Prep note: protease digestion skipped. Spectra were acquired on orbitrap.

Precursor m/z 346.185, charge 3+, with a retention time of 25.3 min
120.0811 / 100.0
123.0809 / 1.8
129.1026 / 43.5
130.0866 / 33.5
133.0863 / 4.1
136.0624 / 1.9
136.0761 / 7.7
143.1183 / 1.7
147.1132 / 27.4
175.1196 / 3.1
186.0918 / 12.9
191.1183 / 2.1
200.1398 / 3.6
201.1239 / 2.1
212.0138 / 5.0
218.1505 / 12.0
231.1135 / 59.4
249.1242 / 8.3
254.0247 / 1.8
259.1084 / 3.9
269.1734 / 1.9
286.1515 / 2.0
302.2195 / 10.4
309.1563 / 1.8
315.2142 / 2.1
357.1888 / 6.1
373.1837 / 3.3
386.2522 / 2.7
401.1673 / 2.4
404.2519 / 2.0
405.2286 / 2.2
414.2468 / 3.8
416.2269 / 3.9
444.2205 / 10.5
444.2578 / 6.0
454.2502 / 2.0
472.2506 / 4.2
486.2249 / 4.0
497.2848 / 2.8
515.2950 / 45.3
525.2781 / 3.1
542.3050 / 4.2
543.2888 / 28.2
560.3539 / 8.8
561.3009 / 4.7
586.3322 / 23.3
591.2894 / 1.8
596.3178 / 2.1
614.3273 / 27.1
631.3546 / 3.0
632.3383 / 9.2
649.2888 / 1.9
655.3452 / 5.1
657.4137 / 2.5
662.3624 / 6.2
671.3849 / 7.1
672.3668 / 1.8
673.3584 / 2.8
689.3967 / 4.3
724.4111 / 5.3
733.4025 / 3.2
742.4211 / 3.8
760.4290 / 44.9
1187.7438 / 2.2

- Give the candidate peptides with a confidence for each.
  EFAERSVAK
Certainty: 0.99
Runners-up: none in contention

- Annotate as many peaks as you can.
  y1	147.1132
y2	218.1505
y4	404.2519
y5	560.3539
y6	689.3967
y7	760.4290
y8++	454.2502
y1-H2O	129.1026
y1-NH3	130.0866
y2-H2O	200.1398
y2-NH3	201.1239
y6-H2O	671.3849
y6-NH3	672.3668
y7-H2O	742.4211
b2-H2O	259.1084
a2	249.1242
int. AER	357.1888
int. ERS	373.1837
int. RSVA	414.2468
int. AERS	444.2205
int. ERSV	472.2506
F immonium	120.0811

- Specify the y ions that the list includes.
  y1, y2, y4, y5, y6, y7 and y8.

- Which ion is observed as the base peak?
  The peak at m/z 120.0811 comes from F immonium, that is, the immonium ion of phenylalanine.